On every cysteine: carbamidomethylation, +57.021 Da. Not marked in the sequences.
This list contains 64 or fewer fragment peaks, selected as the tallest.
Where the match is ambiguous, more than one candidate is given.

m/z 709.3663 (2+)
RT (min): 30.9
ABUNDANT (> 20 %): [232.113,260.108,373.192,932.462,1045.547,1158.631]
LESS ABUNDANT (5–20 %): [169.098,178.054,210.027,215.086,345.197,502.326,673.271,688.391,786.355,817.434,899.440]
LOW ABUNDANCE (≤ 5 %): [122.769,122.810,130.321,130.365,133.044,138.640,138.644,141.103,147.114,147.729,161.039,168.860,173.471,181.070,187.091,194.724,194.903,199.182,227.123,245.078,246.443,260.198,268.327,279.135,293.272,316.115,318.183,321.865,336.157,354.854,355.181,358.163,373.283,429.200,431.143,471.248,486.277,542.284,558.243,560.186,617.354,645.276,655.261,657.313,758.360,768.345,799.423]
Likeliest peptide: CVILDEADELLK
Chance of being right: 99%
Other candidates: none
Mods: only the fixed ones; Molecular formula: C61H104N14O22S; Precursor mass error: +0.7 ppm; Explained intensity: 76%; Precursor neutral mass: 1416.718 Da
Peak identities: 232.113 (a2) | 260.108 (b2) | 1158.631 (y10) | 1045.547 (y9) | 932.462 (y8) | 373.192 (b3) | 817.434 (y7) | 688.391 (y6) | 502.326 (y4) | 345.197 (a3) | 133.044 (a1) | 373.283 (y3) | 260.198 (y2) | 617.354 (y5) | 429.200 (LDEA internal) | 358.163 (LDE internal) | 316.115 (DEA internal) | 147.114 (y1) | 245.078 (DE internal) | 799.423 (y7-H2O) | 355.181 (b3-H2O) | 431.143 (DEAD internal) | 471.248 (ILDE internal) | 486.277 (b4)

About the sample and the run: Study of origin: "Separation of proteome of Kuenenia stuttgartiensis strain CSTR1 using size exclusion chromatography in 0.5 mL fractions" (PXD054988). Species of origin: Candidatus Kuenenia stuttgartensis. Sample details: run type: fraction series; strain: CSTR1; material: cell extract; extract: size exclusion fraction F4 (0.5 mL); fraction: F4. Digestion of the proteins employed trypsin. The peptide ions were fragmented by HCD; the mass spectrometer was Orbitrap Fusion.